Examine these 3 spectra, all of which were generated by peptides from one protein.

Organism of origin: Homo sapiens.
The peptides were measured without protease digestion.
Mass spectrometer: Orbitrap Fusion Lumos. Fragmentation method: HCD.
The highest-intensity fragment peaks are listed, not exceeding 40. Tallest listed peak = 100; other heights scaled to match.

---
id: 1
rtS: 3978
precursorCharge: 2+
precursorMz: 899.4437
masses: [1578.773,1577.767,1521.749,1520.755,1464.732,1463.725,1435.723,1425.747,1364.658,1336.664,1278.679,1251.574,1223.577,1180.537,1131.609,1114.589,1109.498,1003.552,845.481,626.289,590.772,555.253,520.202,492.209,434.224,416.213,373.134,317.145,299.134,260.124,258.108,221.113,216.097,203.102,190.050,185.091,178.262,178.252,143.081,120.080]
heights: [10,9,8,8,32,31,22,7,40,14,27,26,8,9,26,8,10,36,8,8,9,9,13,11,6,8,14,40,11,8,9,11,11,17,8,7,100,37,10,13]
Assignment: AADDFFQGTRAALVGGTT, confident, 99%
Peak labels: 317.15 [y4-H2O] | 1364.66 [b13] | 1003.55 [y11] | 1464.73 [b14 13C] | 1463.73 [b14] | 1278.68 [y13] | 1251.57 [b12] | 1131.61 [y12] | 1435.72 [a14] | 203.10 [y2-H2O] | 373.13 [b4] | 1336.66 [a13] | 120.08 [Imm-F] | 520.20 [b5] | 216.10 [internal GGT] | 221.11 [y2] | 492.21 [a5] | 1109.50 [b10] | 143.08 [b2] | 1578.77 [b16 13C] | 590.77 [b11^2+] | 1180.54 [b11] | 1577.77 [b16] | 555.25 [b10^2+] | 258.11 [b3] | 1521.75 [b15 13C] | 845.48 [y9] | 1520.76 [b15] | 416.21 [y5-H2O] | 260.12 [y3-H2O] | 1223.58 [a12] | 1114.59 [y12-NH3] | 626.29 [b12^2+] | 1425.75 [y14] | 434.22 [y5]

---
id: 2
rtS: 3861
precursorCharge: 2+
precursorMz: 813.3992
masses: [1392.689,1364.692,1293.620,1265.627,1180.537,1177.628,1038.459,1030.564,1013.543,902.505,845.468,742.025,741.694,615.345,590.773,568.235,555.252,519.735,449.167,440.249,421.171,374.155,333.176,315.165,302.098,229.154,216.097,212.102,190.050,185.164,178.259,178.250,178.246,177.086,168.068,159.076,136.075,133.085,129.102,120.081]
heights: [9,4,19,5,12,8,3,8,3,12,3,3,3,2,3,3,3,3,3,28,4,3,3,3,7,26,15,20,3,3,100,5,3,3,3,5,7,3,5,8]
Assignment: ADDFFQGTRAALVGGT, confident, 99%
Peak labels: 1293.62 [b12] | 216.10 [y3-H2O] | 902.51 [y10] | 1180.54 [b11] | 1392.69 [b13] | 120.08 [Imm-F] | 1030.56 [y11] | 1177.63 [y12] | 302.10 [b3] | 159.08 [a2] | 1265.63 [a12] | 421.17 [a4] | 1364.69 [a13] | 590.77 [b11^2+] | 555.25 [b10^2+] | 315.17 [y4-H2O] | 449.17 [b4] | 333.18 [y4] | 1013.54 [y11-NH3] | 1038.46 [b9] | 519.74 [b9^2+] | 177.09 [y2]

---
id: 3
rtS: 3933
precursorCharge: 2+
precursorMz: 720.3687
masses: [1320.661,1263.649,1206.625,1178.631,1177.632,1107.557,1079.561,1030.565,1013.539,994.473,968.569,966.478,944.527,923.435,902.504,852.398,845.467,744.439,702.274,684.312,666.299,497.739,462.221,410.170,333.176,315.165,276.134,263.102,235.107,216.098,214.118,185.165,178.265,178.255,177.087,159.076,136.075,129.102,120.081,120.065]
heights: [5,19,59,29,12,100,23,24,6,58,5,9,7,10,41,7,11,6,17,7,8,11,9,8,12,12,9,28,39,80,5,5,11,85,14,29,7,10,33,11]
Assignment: DFFQGTRAALVGGT, confident, 99%
Peak labels: 1107.56 [b10] | 216.10 [y3-H2O] | 1206.63 [b11] | 994.47 [b9] | 902.50 [y10] | 235.11 [a2] | 120.08 [Imm-F] | 159.08 [y2-H2O] | 1178.63 [a11] | 263.10 [b2] | 1030.57 [y11] | 1079.56 [a10] | 1263.65 [b12] | 177.09 [y2] | 1177.63 [y12] | 333.18 [y4] | 315.17 [y4-H2O] | 120.07 [y1] | 497.74 [b9^2+] | 923.44 [b8] | 462.22 [b8^2+] | 276.13 [internal FQ] | 966.48 [a9] | 410.17 [b3] | 852.40 [b7] | 744.44 [y8] | 1013.54 [y11-NH3] | 214.12 [internal VGG] | 1320.66 [b13]

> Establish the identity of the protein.
Dihydropyrimidinase-related protein 1 (CRMP1, Q14194).

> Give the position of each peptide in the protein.
AADDFFQGTRAALVGGTT (85-102), ADDFFQGTRAALVGGT (86-101), DFFQGTRAALVGGT (88-101).

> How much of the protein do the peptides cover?
Residues covered: 18; residues in the protein: 572; coverage: 3%.